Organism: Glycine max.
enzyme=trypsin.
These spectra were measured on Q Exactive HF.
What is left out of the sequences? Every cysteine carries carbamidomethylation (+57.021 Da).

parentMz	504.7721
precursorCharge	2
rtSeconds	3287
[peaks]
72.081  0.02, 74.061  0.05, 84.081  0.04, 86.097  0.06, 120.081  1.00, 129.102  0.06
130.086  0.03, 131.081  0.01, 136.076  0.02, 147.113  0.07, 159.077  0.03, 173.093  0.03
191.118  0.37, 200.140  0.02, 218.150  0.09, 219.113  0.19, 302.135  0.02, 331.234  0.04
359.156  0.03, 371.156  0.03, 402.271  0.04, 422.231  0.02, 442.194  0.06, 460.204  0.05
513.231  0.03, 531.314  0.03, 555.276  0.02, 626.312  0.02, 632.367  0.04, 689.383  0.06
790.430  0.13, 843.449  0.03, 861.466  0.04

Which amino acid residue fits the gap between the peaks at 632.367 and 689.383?
Here the gap is 57.016, a match for glycine (G) with its residue mass of 57.021.

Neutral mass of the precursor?
The expression (m/z − 1.00728) × 2 evaluates to 1007.530 Da.

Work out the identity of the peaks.
147.113 -> y1 +K; 218.150 -> y2 +A; 331.234 -> y3 +I; 402.271 -> y4 +A; 531.314 -> y5 +E; 632.367 -> y6 +T; 689.383 -> y7 +G; 790.430 -> y8 +T; 861.466 -> y9 +A; 219.113 -> b2 +FA; 129.102 -> y1-H2O; 130.086 -> y1-NH3; 200.140 -> y2-H2O; 843.449 -> y9-H2O; 422.231 -> y9-H2O(2+); 191.118 -> a2; 131.081 -> int TG-CO; 159.077 -> int TG; 173.093 -> int AT; 302.135 -> int TEA; 359.156 -> int GTEA; 74.061 -> imm(T); 84.081 -> imm(K-NH3); 86.097 -> imm(L/I); 120.081 -> imm(F)

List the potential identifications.
* FATGTEAIAK 0.99

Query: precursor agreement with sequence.
Compared with the calculated m/z (504.7717), the error amounts to +0.9 ppm.

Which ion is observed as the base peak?
The ion imm(F) gives the peak at m/z 120.081; it corresponds to the immonium ion of phenylalanine.

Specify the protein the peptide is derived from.
Phosphoglycerate kinase (LOC100796458, A0A0R0IRH4), residues 332 to 341 (not unique: other genes encoding it, 1).

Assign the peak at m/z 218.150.
Assignment for m/z 218.150: y2, i.e. the last 2 residues (AK), charge 1+.